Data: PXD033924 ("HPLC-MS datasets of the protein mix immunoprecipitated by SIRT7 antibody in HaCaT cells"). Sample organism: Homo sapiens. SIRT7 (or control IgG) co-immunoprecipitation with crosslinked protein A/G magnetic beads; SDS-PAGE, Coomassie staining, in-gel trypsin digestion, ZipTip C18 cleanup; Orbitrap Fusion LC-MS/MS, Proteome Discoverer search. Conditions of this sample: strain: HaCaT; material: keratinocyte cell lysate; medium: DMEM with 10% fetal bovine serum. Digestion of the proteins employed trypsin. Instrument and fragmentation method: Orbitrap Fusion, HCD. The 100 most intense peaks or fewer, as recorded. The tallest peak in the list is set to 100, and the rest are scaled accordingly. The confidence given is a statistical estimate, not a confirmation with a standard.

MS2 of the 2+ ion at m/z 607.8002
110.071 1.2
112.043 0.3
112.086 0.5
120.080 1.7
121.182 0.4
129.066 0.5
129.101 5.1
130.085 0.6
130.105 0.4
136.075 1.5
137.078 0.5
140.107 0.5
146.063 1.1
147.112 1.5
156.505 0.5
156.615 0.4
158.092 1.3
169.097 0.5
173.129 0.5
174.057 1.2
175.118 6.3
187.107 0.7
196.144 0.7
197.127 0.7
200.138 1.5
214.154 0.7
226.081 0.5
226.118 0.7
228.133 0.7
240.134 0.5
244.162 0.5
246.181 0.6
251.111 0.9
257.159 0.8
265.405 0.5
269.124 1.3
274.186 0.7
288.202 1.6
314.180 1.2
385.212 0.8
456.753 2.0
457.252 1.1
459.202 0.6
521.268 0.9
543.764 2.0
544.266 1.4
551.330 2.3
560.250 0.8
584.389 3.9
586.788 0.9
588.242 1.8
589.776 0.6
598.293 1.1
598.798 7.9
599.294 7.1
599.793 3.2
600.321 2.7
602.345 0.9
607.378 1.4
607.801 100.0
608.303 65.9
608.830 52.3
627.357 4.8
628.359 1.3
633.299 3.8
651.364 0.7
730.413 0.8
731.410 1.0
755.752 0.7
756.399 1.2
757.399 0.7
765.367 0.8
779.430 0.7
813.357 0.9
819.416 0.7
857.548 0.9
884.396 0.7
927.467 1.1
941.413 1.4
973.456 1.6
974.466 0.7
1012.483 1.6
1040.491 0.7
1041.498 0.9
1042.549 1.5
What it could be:
#1 (ac)-MEREPGAAGVR	0.99
Modifications: acetylation on the N-terminus
Backbone bonds with an ion: 8 of 10
Protein match: Nucleolar complex protein 4 homolog (NOC4L, Q9BVI4)
Residues: 1-11
Precursor neutral mass: 1213.586 Da
Order taken from the database: P5-A7
Matched peaks:
- 175.118: y1
- 274.186: y2
- 627.357: y7
- 314.180: y7++
- 756.399: y8
- 456.753: y9++
- 521.268: y10++
- 174.057: b1
- 459.202: b3
- 588.242: b4
- 813.357: b7
- 884.396: b8
- 941.413: b9
- 1040.491: b10
- 158.092: y1-NH3
- 257.159: y2-NH3
- 385.212: y4-NH3
- 146.063: a1
- 560.250: a4
- 1012.483: a10
- 598.798: prec-H2O++
- 607.801: prec++
- 226.118: int PGA
- 228.133: int AGV
- 112.086: imm(R-NH3)
- 457.252: y9++ M+1
- 608.303: prec++ M+1
- 628.359: y7 M+1
- 757.399: y8 M+1
- 1041.498: b10 M+1